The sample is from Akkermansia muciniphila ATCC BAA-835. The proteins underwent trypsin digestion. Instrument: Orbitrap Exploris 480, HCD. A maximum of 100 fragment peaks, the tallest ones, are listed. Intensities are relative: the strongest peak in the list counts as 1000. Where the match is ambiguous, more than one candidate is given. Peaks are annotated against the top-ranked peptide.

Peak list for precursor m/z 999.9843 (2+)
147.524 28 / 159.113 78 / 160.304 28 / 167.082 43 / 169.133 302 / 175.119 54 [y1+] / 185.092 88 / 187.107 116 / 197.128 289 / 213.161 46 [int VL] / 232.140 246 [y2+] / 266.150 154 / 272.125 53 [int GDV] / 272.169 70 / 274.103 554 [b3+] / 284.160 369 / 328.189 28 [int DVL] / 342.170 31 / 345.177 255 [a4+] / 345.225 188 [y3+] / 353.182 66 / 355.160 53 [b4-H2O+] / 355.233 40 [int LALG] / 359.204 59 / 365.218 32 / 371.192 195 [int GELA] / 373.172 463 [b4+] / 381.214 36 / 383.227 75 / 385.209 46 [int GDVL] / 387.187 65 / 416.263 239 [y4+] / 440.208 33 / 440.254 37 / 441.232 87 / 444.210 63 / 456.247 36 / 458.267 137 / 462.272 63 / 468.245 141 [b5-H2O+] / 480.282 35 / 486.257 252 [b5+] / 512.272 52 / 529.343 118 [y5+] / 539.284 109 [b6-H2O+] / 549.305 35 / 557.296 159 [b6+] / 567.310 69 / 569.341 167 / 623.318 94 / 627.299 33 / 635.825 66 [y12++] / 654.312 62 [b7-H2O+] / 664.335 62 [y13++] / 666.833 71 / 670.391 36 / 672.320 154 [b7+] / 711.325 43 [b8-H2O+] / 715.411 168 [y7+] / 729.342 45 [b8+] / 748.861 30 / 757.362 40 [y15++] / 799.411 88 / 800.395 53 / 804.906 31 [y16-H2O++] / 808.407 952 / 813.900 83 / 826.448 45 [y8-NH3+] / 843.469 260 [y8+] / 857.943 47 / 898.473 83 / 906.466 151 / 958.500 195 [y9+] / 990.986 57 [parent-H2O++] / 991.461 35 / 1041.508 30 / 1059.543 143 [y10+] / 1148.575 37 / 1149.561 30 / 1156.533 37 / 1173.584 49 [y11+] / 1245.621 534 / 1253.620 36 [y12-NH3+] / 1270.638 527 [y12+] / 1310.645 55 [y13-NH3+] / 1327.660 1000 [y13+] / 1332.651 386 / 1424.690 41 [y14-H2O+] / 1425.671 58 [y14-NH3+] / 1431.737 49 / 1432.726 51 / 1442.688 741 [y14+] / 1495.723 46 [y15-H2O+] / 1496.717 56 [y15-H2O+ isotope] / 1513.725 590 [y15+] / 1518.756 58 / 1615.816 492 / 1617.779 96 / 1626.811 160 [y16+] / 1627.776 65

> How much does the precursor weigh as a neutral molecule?
Result 1997.954 Da; calc: (m/z − 1.00728) × 2.

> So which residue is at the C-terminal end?
R, that is, arginine.

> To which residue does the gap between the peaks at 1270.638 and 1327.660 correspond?
The distance between the peaks is 57.022, which fits the residue mass of glycine (G), 57.021.

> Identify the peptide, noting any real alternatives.
TGDVLADGPNTDQGELALGR
Confidence in the match: 0.90
Further peaks fit a co-eluting peptide: SVPVPSVSPSYNNTPLSPR (2+, m/z 999.52): b2+ 187.107, b3+ 284.160, y3+ 359.204, b4+ 383.227, b5+ 480.282, b6+ 567.310, y5+ 569.341, y6+ 670.391, y8+ 898.473, y10+ 1148.575, y11+ 1245.621, y12+ 1332.651, y14+ 1518.756, y15+ 1615.816